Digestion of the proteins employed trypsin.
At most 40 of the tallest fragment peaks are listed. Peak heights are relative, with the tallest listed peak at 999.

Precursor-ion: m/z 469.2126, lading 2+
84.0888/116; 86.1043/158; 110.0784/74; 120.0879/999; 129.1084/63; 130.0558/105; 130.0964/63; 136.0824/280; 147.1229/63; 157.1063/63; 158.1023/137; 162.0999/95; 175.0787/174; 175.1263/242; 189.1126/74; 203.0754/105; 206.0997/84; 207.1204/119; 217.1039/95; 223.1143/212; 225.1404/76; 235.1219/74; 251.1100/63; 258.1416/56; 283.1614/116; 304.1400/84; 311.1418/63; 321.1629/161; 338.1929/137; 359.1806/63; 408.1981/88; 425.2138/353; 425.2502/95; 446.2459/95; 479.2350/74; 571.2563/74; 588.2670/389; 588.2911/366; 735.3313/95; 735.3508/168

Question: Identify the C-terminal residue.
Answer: Arginine, R.

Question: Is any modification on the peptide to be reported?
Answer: No, none to report.

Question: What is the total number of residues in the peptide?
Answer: The peptide has 7 residues.

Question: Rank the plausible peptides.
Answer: DSFYSYR (0.99)

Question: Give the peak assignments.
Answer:
  588.2670 y4
  425.2138 y3
  735.3508 y5
  321.1629 y2-NH3
  338.1929 y2
  408.1981 y3-NH3
  571.2563 y4-NH3
  157.1063 y1-H2O
  359.1806 y5-H2O 2+

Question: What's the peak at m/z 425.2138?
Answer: The peak at m/z 425.2138 comes from y3, that is, the last 3 residues (SYR), charge 1+.

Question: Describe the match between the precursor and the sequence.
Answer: A theoretical m/z of 469.2061 puts the error at +13.7 ppm.

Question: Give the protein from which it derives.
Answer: Dentin sialophosphopreproprotein (F7218_01960, A0A7K1NZ44, Helicobacter pylori), residues 113 to 119; it is shared, with other genes numbering 40.

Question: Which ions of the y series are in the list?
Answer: y2, y3, y4 and y5.